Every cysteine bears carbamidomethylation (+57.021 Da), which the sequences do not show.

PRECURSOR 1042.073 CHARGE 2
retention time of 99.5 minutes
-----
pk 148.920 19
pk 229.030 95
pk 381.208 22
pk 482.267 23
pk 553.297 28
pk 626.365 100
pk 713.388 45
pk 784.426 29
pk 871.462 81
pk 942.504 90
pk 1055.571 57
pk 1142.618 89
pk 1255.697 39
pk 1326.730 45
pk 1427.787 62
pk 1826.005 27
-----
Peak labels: y_6 at 626.37 | y_7 +S at 713.39 | y_8 +A at 784.43 | y_9 +S at 871.46 | y_10 +A at 942.50 | y_11 +L at 1055.57 | y_12 +S at 1142.62 | y_13 +L at 1255.70 | y_14 +A at 1326.73 | y_15 +T at 1427.79 | y_19 at 1826.01
Shortlist:
* GSIPTSLTALSLASASPPLSGR (confidence 99%)
Monoisotopic mass: 2082.1321 Da | Explained intensity: 78% | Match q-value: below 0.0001 | Species: Homo sapiens | Order not fixed by the main ion series: G1-I3, P4-L7, P17-R22

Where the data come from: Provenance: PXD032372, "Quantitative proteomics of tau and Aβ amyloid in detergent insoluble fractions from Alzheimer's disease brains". Organism(s): Homo sapiens. Experimental condition: material: frontal cortex; clinical group: Alzheimer's disease. Protein cleavage by trypsin. Mass spectrometer Orbitrap Eclipse, fragmentation HCD.